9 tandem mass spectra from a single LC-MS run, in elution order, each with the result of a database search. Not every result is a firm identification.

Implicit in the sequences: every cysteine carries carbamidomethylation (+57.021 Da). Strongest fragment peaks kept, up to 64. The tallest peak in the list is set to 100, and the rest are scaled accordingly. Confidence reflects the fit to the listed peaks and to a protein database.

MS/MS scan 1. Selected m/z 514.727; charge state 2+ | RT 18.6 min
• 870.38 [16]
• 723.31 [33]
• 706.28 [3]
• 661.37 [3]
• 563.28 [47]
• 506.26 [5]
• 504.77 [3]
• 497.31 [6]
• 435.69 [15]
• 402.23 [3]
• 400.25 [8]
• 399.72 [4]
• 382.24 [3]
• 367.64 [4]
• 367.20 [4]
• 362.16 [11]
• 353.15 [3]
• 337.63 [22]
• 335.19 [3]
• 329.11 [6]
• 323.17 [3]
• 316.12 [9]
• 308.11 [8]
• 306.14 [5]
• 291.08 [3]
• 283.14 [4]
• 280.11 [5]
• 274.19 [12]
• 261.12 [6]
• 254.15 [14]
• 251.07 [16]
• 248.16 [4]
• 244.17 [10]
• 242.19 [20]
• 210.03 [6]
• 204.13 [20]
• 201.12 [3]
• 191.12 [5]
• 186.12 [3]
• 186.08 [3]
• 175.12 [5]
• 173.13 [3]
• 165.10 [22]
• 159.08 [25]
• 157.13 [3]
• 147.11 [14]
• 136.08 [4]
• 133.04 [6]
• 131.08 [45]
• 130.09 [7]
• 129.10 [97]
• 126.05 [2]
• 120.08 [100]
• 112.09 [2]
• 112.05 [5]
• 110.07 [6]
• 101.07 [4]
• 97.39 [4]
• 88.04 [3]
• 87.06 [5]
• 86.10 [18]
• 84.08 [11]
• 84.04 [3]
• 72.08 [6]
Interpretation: SAFCGGNSTK
How sure: probable
Molecular formula: C41H65N13O16S
Bond coverage: 7 of 9
Peak assignments:
• 870.38 [16] y8
• 723.31 [33] y7
• 706.28 [3] y7-NH3
• 661.37 [3] ?
• 563.28 [47] y6
• 506.26 [5] y5
• 504.77 [3] ?
• 497.31 [6] ?
• 435.69 [15] y8++
• 402.23 [3] ?
• 400.25 [8] ?
• 399.72 [4] ?
• 382.24 [3] ?
• 367.64 [4] ?
• 367.20 [4] ?
• 362.16 [11] y7++
• 353.15 [3] y7-H2O++
• 337.63 [22] ?
• 335.19 [3] y3
• 329.11 [6] ?
• 323.17 [3] ?
• 316.12 [9] int. GGNS
• 308.11 [8] int. FC
• 306.14 [5] b3
• 291.08 [3] ?
• 283.14 [4] ?
• 280.11 [5] int. FC-CO
• 274.19 [12] ?
• 261.12 [6] ?
• 254.15 [14] ?
• 251.07 [16] ?
• 248.16 [4] y2
• 244.17 [10] ?
• 242.19 [20] ?
• 210.03 [6] ?
• 204.13 [20] ?
• 201.12 [3] ?
• 191.12 [5] ?
• 186.12 [3] ?
• 186.08 [3] ?
• 175.12 [5] ?
• 173.13 [3] ?
• 165.10 [22] ?
• 159.08 [25] b2
• 157.13 [3] ?
• 147.11 [14] y1
• 136.08 [4] ?
• 133.04 [6] imm(C(cam))
• 131.08 [45] a2
• 130.09 [7] y1-NH3
• 129.10 [97] y1-H2O
• 126.05 [2] ?
• 120.08 [100] imm(F)
• 112.09 [2] ?
• 112.05 [5] ?
• 110.07 [6] ?
• 101.07 [4] ?
• 97.39 [4] ?
• 88.04 [3] ?
• 87.06 [5] imm(N)
• 86.10 [18] ?
• 84.08 [11] imm(K-NH3)
• 84.04 [3] ?
• 72.08 [6] ?

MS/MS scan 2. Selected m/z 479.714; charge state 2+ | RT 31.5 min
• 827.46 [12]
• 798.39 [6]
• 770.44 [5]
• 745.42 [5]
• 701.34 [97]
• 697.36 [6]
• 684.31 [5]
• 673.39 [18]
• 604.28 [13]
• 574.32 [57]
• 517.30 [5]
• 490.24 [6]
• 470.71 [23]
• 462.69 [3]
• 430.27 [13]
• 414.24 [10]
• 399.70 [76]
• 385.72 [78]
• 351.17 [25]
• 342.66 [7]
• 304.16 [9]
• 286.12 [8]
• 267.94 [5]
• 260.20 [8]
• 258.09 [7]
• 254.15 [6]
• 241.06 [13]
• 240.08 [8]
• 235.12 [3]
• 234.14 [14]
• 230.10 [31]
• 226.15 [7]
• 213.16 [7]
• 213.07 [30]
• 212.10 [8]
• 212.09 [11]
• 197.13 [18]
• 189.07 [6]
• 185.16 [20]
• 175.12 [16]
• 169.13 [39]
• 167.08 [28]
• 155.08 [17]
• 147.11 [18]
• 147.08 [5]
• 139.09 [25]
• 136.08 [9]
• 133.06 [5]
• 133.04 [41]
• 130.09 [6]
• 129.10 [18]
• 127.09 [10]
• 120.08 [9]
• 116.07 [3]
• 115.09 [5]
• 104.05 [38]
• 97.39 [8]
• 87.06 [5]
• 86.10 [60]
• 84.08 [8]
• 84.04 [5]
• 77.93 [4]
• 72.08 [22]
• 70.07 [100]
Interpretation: CPPPCTAR
How sure: uncertain
Peak assignments:
• 827.46 [12] ?
• 798.39 [6] y7
• 770.44 [5] ?
• 745.42 [5] ?
• 701.34 [97] y6
• 697.36 [6] ?
• 684.31 [5] y6-NH3
• 673.39 [18] ?
• 604.28 [13] y5
• 574.32 [57] ?
• 517.30 [5] ?
• 490.24 [6] ?
• 470.71 [23] precursor-H2O++
• 462.69 [3] ?
• 430.27 [13] ?
• 414.24 [10] ?
• 399.70 [76] y7++
• 385.72 [78] ?
• 351.17 [25] y6++
• 342.66 [7] y6-NH3++
• 304.16 [9] ?
• 286.12 [8] ?
• 267.94 [5] ?
• 260.20 [8] ?
• 258.09 [7] b2
• 254.15 [6] ?
• 241.06 [13] ?
• 240.08 [8] b2-H2O
• 235.12 [3] ?
• 234.14 [14] ?
• 230.10 [31] a2
• 226.15 [7] ?
• 213.16 [7] ?
• 213.07 [30] ?
• 212.10 [8] ?
• 212.09 [11] ?
• 197.13 [18] ?
• 189.07 [6] ?
• 185.16 [20] ?
• 175.12 [16] y1
• 169.13 [39] ?
• 167.08 [28] ?
• 155.08 [17] ?
• 147.11 [18] ?
• 147.08 [5] ?
• 139.09 [25] ?
• 136.08 [9] ?
• 133.06 [5] ?
• 133.04 [41] a1
• 130.09 [6] ?
• 129.10 [18] ?
• 127.09 [10] ?
• 120.08 [9] ?
• 116.07 [3] ?
• 115.09 [5] ?
• 104.05 [38] ?
• 97.39 [8] ?
• 87.06 [5] ?
• 86.10 [60] ?
• 84.08 [8] ?
• 84.04 [5] ?
• 77.93 [4] ?
• 72.08 [22] ?
• 70.07 [100] imm(P)

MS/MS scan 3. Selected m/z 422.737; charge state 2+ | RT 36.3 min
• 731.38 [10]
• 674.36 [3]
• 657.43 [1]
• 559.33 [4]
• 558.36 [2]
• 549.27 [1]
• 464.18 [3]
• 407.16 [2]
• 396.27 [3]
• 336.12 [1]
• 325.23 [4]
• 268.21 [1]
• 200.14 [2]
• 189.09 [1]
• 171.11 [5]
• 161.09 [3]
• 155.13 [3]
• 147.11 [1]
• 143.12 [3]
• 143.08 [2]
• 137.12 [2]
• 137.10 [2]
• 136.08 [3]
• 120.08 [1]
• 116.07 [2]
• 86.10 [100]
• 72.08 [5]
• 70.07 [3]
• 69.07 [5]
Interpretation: no reliable match

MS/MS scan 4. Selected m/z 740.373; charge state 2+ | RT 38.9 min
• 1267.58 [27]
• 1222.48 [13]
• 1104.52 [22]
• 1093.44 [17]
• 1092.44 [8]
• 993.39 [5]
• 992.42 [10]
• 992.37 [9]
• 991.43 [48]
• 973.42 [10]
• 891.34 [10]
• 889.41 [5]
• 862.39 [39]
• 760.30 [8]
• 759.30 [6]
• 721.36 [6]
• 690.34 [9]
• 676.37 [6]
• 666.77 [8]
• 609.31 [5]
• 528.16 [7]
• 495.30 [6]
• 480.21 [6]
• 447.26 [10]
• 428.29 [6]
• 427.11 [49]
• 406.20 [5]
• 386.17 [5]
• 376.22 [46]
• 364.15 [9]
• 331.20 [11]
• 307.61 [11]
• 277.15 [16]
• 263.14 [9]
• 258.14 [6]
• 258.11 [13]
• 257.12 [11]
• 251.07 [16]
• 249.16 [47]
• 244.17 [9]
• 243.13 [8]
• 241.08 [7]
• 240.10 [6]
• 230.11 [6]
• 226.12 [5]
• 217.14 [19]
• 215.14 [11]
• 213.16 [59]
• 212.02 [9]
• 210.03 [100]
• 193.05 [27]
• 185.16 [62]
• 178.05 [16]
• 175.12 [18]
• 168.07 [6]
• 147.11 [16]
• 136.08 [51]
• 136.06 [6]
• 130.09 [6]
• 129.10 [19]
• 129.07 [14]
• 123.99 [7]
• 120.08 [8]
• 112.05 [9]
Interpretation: KDPSFDLTAETQK
How sure: outside chance
Peak assignments:
• 1267.58 [27] ?
• 1222.48 [13] ?
• 1104.52 [22] b10
• 1093.44 [17] ?
• 1092.44 [8] ?
• 993.39 [5] ?
• 992.42 [10] ?
• 992.37 [9] ?
• 991.43 [48] ?
• 973.42 [10] ?
• 891.34 [10] ?
• 889.41 [5] ?
• 862.39 [39] ?
• 760.30 [8] ?
• 759.30 [6] ?
• 721.36 [6] ?
• 690.34 [9] ?
• 676.37 [6] ?
• 666.77 [8] ?
• 609.31 [5] ?
• 528.16 [7] ?
• 495.30 [6] ?
• 480.21 [6] ?
• 447.26 [10] ?
• 428.29 [6] ?
• 427.11 [49] ?
• 406.20 [5] ?
• 386.17 [5] ?
• 376.22 [46] y3
• 364.15 [9] ?
• 331.20 [11] ?
• 307.61 [11] ?
• 277.15 [16] ?
• 263.14 [9] ?
• 258.14 [6] y2-NH3
• 258.11 [13] ?
• 257.12 [11] ?
• 251.07 [16] ?
• 249.16 [47] ?
• 244.17 [9] ?
• 243.13 [8] ?
• 241.08 [7] ?
• 240.10 [6] ?
• 230.11 [6] ?
• 226.12 [5] b2-H2O
• 217.14 [19] ?
• 215.14 [11] ?
• 213.16 [59] ?
• 212.02 [9] ?
• 210.03 [100] ?
• 193.05 [27] ?
• 185.16 [62] ?
• 178.05 [16] ?
• 175.12 [18] ?
• 168.07 [6] ?
• 147.11 [16] y1
• 136.08 [51] ?
• 136.06 [6] ?
• 130.09 [6] y1-NH3
• 129.10 [19] y1-H2O
• 129.07 [14] ?
• 123.99 [7] ?
• 120.08 [8] imm(F)
• 112.05 [9] ?

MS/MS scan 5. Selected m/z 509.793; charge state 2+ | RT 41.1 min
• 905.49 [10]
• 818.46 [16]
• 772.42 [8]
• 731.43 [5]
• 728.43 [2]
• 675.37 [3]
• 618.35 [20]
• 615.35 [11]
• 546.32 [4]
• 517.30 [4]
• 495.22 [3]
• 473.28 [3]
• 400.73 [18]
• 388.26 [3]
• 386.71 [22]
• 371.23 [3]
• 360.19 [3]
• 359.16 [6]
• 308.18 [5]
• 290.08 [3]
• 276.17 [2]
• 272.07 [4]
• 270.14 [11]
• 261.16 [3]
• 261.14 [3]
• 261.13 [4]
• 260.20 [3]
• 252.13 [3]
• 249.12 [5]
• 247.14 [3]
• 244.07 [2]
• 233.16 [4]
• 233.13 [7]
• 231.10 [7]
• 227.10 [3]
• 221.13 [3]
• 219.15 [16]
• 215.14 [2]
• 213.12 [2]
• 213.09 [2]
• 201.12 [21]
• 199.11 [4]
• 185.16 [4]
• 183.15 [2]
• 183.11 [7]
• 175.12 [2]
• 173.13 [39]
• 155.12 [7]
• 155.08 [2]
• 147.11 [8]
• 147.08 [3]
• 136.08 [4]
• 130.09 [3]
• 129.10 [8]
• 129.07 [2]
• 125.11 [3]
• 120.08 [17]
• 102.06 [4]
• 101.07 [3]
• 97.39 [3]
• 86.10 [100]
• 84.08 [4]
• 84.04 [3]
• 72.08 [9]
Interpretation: TVSIVDLSGK
How sure: probable
Molecular formula: C44H79N11O16
Bond coverage: 4 of 9
Peak assignments:
• 905.49 [10] ?
• 818.46 [16] y8
• 772.42 [8] ?
• 731.43 [5] y7
• 728.43 [2] ?
• 675.37 [3] ?
• 618.35 [20] y6
• 615.35 [11] ?
• 546.32 [4] ?
• 517.30 [4] ?
• 495.22 [3] ?
• 473.28 [3] ?
• 400.73 [18] y8-H2O++
• 388.26 [3] ?
• 386.71 [22] ?
• 371.23 [3] ?
• 360.19 [3] ?
• 359.16 [6] ?
• 308.18 [5] ?
• 290.08 [3] ?
• 276.17 [2] ?
• 272.07 [4] ?
• 270.14 [11] b3-H2O
• 261.16 [3] ?
• 261.14 [3] ?
• 261.13 [4] ?
• 260.20 [3] ?
• 252.13 [3] ?
• 249.12 [5] ?
• 247.14 [3] ?
• 244.07 [2] ?
• 233.16 [4] ?
• 233.13 [7] ?
• 231.10 [7] ?
• 227.10 [3] ?
• 221.13 [3] ?
• 219.15 [16] ?
• 215.14 [2] ?
• 213.12 [2] ?
• 213.09 [2] ?
• 201.12 [21] b2
• 199.11 [4] ?
• 185.16 [4] ?
• 183.15 [2] ?
• 183.11 [7] b2-H2O
• 175.12 [2] ?
• 173.13 [39] a2
• 155.12 [7] ?
• 155.08 [2] ?
• 147.11 [8] y1
• 147.08 [3] ?
• 136.08 [4] ?
• 130.09 [3] y1-NH3
• 129.10 [8] y1-H2O
• 129.07 [2] ?
• 125.11 [3] ?
• 120.08 [17] ?
• 102.06 [4] ?
• 101.07 [3] ?
• 97.39 [3] ?
• 86.10 [100] imm(L/I)
• 84.08 [4] imm(K-NH3)
• 84.04 [3] ?
• 72.08 [9] imm(V)

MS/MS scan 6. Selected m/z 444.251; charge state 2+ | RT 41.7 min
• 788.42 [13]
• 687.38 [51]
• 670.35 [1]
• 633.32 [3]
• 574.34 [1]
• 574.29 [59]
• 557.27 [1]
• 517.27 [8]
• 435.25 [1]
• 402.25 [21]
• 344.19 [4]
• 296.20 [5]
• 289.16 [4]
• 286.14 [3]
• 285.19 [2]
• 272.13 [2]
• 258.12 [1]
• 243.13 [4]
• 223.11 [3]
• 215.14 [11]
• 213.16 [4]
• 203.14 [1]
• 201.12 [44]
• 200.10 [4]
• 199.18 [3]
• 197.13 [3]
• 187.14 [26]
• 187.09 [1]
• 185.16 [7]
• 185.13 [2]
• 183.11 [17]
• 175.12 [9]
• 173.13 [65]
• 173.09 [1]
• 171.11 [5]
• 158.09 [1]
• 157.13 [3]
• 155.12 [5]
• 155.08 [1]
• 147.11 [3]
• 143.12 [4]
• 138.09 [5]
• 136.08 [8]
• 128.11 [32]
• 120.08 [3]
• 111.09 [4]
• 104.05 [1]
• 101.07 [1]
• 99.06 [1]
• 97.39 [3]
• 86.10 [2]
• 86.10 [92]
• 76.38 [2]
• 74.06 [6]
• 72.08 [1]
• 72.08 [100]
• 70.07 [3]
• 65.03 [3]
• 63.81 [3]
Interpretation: VTLGDLNR
How sure: secure
Molecular formula: C37H66N12O13
Bond coverage: 7 of 7
Peak assignments:
• 788.42 [13] y7
• 687.38 [51] y6
• 670.35 [1] y6-NH3
• 633.32 [3] ?
• 574.34 [1] ?
• 574.29 [59] y5
• 557.27 [1] y5-NH3
• 517.27 [8] y4
• 435.25 [1] precursor-H2O++
• 402.25 [21] y3
• 344.19 [4] y6++
• 296.20 [5] b3-H2O
• 289.16 [4] y2
• 286.14 [3] int. LGD
• 285.19 [2] ?
• 272.13 [2] y2-NH3
• 258.12 [1] ?
• 243.13 [4] ?
• 223.11 [3] ?
• 215.14 [11] int. TL
• 213.16 [4] ?
• 203.14 [1] ?
• 201.12 [44] b2
• 200.10 [4] ?
• 199.18 [3] ?
• 197.13 [3] int. TL-H2O
• 187.14 [26] int. TL-CO
• 187.09 [1] ?
• 185.16 [7] ?
• 185.13 [2] ?
• 183.11 [17] b2-H2O
• 175.12 [9] y1
• 173.13 [65] a2
• 173.09 [1] ?
• 171.11 [5] int. LG
• 158.09 [1] y1-NH3
• 157.13 [3] ?
• 155.12 [5] ?
• 155.08 [1] ?
• 147.11 [3] ?
• 143.12 [4] int. LG-CO
• 138.09 [5] ?
• 136.08 [8] ?
• 128.11 [32] ?
• 120.08 [3] ?
• 111.09 [4] ?
• 104.05 [1] ?
• 101.07 [1] ?
• 99.06 [1] ?
• 97.39 [3] ?
• 86.10 [2] ?
• 86.10 [92] imm(L/I)
• 76.38 [2] ?
• 74.06 [6] imm(T)
• 72.08 [1] ?
• 72.08 [100] imm(V)
• 70.07 [3] ?
• 65.03 [3] ?
• 63.81 [3] ?

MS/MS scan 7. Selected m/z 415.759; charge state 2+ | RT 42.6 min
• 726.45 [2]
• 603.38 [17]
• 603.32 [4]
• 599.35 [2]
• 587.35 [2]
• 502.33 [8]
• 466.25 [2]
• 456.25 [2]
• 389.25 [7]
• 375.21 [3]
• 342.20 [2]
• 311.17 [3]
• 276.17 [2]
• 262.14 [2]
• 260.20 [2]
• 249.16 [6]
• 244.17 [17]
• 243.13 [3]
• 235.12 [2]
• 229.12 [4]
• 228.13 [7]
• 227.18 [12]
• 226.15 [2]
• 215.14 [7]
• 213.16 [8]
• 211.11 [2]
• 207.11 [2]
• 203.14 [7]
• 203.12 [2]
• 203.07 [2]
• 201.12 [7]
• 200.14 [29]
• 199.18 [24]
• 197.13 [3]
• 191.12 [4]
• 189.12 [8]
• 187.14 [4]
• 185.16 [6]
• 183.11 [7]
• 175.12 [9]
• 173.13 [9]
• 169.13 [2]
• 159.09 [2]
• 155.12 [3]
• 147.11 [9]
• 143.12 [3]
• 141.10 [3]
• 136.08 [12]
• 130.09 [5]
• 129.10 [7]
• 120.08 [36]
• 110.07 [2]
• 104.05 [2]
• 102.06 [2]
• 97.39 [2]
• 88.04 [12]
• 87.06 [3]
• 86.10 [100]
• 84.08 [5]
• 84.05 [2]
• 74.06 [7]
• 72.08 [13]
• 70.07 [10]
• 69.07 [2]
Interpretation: NLTIITR
How sure: favoured
Peak assignments:
• 726.45 [2] ?
• 603.38 [17] y5
• 603.32 [4] ?
• 599.35 [2] ?
• 587.35 [2] ?
• 502.33 [8] y4
• 466.25 [2] ?
• 456.25 [2] ?
• 389.25 [7] y3
• 375.21 [3] ?
• 342.20 [2] ?
• 311.17 [3] b3-H2O
• 276.17 [2] y2
• 262.14 [2] ?
• 260.20 [2] ?
• 249.16 [6] ?
• 244.17 [17] ?
• 243.13 [3] ?
• 235.12 [2] ?
• 229.12 [4] ?
• 228.13 [7] b2
• 227.18 [12] ?
• 226.15 [2] ?
• 215.14 [7] ?
• 213.16 [8] ?
• 211.11 [2] b2-NH3
• 207.11 [2] ?
• 203.14 [7] ?
• 203.12 [2] ?
• 203.07 [2] ?
• 201.12 [7] ?
• 200.14 [29] a2
• 199.18 [24] ?
• 197.13 [3] ?
• 191.12 [4] ?
• 189.12 [8] ?
• 187.14 [4] ?
• 185.16 [6] ?
• 183.11 [7] ?
• 175.12 [9] y1
• 173.13 [9] ?
• 169.13 [2] ?
• 159.09 [2] ?
• 155.12 [3] ?
• 147.11 [9] ?
• 143.12 [3] ?
• 141.10 [3] ?
• 136.08 [12] ?
• 130.09 [5] ?
• 129.10 [7] ?
• 120.08 [36] ?
• 110.07 [2] ?
• 104.05 [2] ?
• 102.06 [2] ?
• 97.39 [2] ?
• 88.04 [12] ?
• 87.06 [3] a1
• 86.10 [100] imm(L/I)
• 84.08 [5] ?
• 84.05 [2] ?
• 74.06 [7] imm(T)
• 72.08 [13] ?
• 70.07 [10] ?
• 69.07 [2] ?

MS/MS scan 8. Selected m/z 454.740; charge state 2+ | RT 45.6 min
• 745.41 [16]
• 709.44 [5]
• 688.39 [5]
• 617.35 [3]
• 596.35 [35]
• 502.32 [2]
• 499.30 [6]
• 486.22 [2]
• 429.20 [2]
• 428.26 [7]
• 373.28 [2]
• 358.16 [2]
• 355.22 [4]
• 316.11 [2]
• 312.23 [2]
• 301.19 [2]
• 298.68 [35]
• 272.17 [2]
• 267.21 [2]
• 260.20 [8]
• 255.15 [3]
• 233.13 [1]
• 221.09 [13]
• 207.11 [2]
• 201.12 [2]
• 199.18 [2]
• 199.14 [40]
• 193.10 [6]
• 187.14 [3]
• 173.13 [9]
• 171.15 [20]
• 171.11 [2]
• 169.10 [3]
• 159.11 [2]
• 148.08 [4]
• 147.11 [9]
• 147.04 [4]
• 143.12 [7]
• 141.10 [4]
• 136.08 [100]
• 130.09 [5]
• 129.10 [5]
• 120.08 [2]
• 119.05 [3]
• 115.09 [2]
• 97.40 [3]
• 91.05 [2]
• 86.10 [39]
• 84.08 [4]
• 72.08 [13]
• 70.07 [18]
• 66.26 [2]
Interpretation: YGALEDLK
How sure: favoured
Peak assignments:
• 745.41 [16] y7
• 709.44 [5] ?
• 688.39 [5] y6
• 617.35 [3] y5
• 596.35 [35] ?
• 502.32 [2] ?
• 499.30 [6] ?
• 486.22 [2] ?
• 429.20 [2] int. ALED
• 428.26 [7] ?
• 373.28 [2] ?
• 358.16 [2] int. LED
• 355.22 [4] ?
• 316.11 [2] ?
• 312.23 [2] ?
• 301.19 [2] ?
• 298.68 [35] ?
• 272.17 [2] ?
• 267.21 [2] ?
• 260.20 [8] y2
• 255.15 [3] ?
• 233.13 [1] ?
• 221.09 [13] b2
• 207.11 [2] ?
• 201.12 [2] ?
• 199.18 [2] ?
• 199.14 [40] ?
• 193.10 [6] a2
• 187.14 [3] ?
• 173.13 [9] ?
• 171.15 [20] ?
• 171.11 [2] ?
• 169.10 [3] ?
• 159.11 [2] ?
• 148.08 [4] ?
• 147.11 [9] y1
• 147.04 [4] ?
• 143.12 [7] ?
• 141.10 [4] ?
• 136.08 [100] imm(Y)
• 130.09 [5] y1-NH3
• 129.10 [5] y1-H2O
• 120.08 [2] ?
• 119.05 [3] ?
• 115.09 [2] ?
• 97.40 [3] ?
• 91.05 [2] ?
• 86.10 [39] imm(L/I)
• 84.08 [4] imm(K-NH3)
• 72.08 [13] ?
• 70.07 [18] ?
• 66.26 [2] ?

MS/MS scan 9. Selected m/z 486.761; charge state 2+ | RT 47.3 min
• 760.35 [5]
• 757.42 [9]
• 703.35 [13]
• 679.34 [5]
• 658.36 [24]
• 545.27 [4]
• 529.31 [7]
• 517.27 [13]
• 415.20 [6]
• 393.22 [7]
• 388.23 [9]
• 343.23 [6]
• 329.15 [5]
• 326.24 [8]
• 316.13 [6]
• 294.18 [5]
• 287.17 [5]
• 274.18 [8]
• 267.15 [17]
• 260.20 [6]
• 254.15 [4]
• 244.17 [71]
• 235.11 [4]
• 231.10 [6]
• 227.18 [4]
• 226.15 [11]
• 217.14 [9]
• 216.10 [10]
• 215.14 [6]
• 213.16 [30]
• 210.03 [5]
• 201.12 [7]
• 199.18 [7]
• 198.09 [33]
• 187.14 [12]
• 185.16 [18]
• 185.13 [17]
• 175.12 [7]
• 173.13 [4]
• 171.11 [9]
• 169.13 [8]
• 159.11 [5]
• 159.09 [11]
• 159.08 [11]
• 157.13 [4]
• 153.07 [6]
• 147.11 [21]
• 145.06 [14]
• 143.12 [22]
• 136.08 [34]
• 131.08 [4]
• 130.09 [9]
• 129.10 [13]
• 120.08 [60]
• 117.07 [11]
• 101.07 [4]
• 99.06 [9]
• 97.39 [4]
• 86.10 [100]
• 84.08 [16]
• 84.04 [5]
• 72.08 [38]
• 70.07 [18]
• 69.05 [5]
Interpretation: GSALDWVPK
How sure: probable
Molecular formula: C45H69N11O13
Bond coverage: 6 of 8
Peak assignments:
• 760.35 [5] ?
• 757.42 [9] y6
• 703.35 [13] ?
• 679.34 [5] ?
• 658.36 [24] ?
• 545.27 [4] ?
• 529.31 [7] y4
• 517.27 [13] ?
• 415.20 [6] int. LDW
• 393.22 [7] ?
• 388.23 [9] ?
• 343.23 [6] y3
• 329.15 [5] ?
• 326.24 [8] ?
• 316.13 [6] ?
• 294.18 [5] ?
• 287.17 [5] ?
• 274.18 [8] ?
• 267.15 [17] ?
• 260.20 [6] ?
• 254.15 [4] ?
• 244.17 [71] y2
• 235.11 [4] ?
• 231.10 [6] ?
• 227.18 [4] ?
• 226.15 [11] y2-H2O
• 217.14 [9] ?
• 216.10 [10] b3
• 215.14 [6] ?
• 213.16 [30] ?
• 210.03 [5] ?
• 201.12 [7] ?
• 199.18 [7] ?
• 198.09 [33] b3-H2O
• 187.14 [12] ?
• 185.16 [18] ?
• 185.13 [17] int. AL
• 175.12 [7] ?
• 173.13 [4] ?
• 171.11 [9] ?
• 169.13 [8] ?
• 159.11 [5] ?
• 159.09 [11] imm(W)
• 159.08 [11] int. SA
• 157.13 [4] int. AL-CO
• 153.07 [6] ?
• 147.11 [21] y1
• 145.06 [14] b2
• 143.12 [22] ?
• 136.08 [34] ?
• 131.08 [4] int. SA-CO
• 130.09 [9] y1-NH3
• 129.10 [13] y1-H2O
• 120.08 [60] ?
• 117.07 [11] a2
• 101.07 [4] ?
• 99.06 [9] ?
• 97.39 [4] ?
• 86.10 [100] imm(L/I)
• 84.08 [16] imm(K-NH3)
• 84.04 [5] ?
• 72.08 [38] imm(V)
• 70.07 [18] imm(P)
• 69.05 [5] ?

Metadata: Digestion of the proteins employed trypsin. The instrument in this experiment was Q Exactive; ions were fragmented by HCD.